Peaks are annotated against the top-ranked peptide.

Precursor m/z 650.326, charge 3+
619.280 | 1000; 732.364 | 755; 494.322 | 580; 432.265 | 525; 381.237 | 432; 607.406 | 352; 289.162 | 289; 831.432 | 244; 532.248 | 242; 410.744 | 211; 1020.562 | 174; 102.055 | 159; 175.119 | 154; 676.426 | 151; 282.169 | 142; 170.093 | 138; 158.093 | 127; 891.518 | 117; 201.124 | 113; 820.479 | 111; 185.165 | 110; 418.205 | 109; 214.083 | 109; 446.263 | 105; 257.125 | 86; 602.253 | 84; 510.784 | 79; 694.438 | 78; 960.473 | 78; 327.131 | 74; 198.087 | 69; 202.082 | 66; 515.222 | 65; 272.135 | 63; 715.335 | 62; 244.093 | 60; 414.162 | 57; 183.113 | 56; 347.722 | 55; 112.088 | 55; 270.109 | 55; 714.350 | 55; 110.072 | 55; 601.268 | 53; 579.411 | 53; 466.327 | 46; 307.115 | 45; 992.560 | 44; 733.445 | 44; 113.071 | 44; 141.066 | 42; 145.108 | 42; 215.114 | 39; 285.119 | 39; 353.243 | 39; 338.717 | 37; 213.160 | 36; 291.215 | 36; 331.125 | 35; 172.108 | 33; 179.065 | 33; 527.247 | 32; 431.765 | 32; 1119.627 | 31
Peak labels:
mz,ion
102.055,imm E
110.072,imm H
112.088,imm R-NH3
145.108,intact tag
158.093,y1-NH3
175.119,y1
183.113,int(LS-H2O)
185.165,int(VI-CO)
201.124,int(LS)
202.082,int(SN)
213.160,int(VI)
215.114,y2-NH3
244.093,int(NE)
272.135,y3-NH3
282.169,b1
289.162,y3
331.125,int(SNE)
338.717,b5-H2O 2+
347.722,b5 2+
353.243,a2
381.237,b2
410.744,b7-H3PO4 2+
418.205,y4
446.263,b8-H3PO4 2+
466.327,a3
494.322,b3
510.784,b9-H3PO4 2+
515.222,y5-NH3
532.248,y5
579.411,a4
601.268,y6-H2O
602.253,y6-NH3
607.406,b4
619.280,y6
676.426,b5-H2O
694.438,b5
714.350,y7-H2O
715.335,y7-NH3
732.364,y7
733.445,b6-H2O
820.479,b7-H3PO4
831.432,y8
891.518,b8-H3PO4
960.473,y9
1020.562,b9-H3PO4
1119.627,b10-H3PO4
Leading candidate: [+144.1021]-HVILSGS[+79.9663]AEVISNEGGR [0.95]
Chemical formula: C76[13C]3H134N24[15N]O30P
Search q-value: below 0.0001
Protein: Inactive tyrosine-protein kinase PEAK1 (Peak1, Q69Z38)
Neutral mass: 1947.956 Da

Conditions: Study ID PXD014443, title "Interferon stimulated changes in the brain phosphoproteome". Sample from Mus musculus. Conditions of this sample: material: primary astrocytes; extract: singly phosphorylated peptides; fraction: 2. Digestion protease: trypsin. Mass spectrometer used: Q Exactive.